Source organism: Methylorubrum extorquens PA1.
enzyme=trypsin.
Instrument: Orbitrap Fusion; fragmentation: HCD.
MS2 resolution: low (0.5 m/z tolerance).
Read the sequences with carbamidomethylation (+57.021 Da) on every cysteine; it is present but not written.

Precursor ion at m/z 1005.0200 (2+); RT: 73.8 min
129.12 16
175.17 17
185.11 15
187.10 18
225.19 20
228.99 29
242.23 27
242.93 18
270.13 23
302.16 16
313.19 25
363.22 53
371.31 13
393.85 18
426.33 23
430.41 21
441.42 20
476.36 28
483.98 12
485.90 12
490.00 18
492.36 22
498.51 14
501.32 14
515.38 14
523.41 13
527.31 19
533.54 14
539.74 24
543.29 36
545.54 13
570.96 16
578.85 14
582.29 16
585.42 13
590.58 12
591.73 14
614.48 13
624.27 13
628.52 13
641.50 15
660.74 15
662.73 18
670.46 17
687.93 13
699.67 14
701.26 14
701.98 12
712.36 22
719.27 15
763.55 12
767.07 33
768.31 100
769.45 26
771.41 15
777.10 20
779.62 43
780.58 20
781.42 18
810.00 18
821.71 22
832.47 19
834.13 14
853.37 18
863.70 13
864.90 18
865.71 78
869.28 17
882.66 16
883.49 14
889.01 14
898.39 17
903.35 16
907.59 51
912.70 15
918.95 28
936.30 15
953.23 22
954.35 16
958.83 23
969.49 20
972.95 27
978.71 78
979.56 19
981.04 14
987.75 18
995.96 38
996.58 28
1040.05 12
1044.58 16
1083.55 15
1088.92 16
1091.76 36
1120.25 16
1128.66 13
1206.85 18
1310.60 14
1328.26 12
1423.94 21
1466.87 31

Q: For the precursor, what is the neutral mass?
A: The calculation (m/z − 1.00728) × 2 returns 2008.025 Da.

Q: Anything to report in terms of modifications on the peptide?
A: The answer is no.

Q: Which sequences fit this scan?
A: IQSDVNNFIAQTTTLSTR - 0.99

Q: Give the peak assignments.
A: 175.17 is y1, 225.19 is b2-NH3, 242.23 is b2, 363.22 is y3, 426.33 is b4-H2O, 476.36 is y4, 490.00 is y9^2+, 515.38 is a5, 543.29 is b5, 771.41 is b7, 779.62 is y7, 780.58 is y7 isotope, 907.59 is y8, 978.71 is y9, 979.56 is y9 isotope, 995.96 is precursor-H2O^2+, 1091.76 is y10, 1466.87 is y13